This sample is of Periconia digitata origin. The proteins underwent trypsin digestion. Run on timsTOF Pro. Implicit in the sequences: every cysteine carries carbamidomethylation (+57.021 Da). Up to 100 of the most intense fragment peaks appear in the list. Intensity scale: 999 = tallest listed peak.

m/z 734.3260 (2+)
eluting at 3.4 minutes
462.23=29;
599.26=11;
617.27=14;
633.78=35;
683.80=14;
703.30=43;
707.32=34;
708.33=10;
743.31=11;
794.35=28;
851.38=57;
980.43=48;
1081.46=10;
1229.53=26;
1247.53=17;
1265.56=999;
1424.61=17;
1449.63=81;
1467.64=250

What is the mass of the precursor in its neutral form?
Using (m/z − 1.00728) × 2, the mass is 1466.637 Da.

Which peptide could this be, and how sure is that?
1. TTPSTEGSSSASEAR, 0.99

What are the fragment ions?
462.23 is y(4), 599.26 is b(6)-H2O, 617.27 is b(6), 683.80 is y(14)²⁺, 707.32 is y(7), 743.31 is b(8)-H2O, 794.35 is y(8), 851.38 is y(9), 980.43 is y(10), 1081.46 is y(11), 1247.53 is y(13)-H2O, 1265.56 is y(13), 1467.64 is p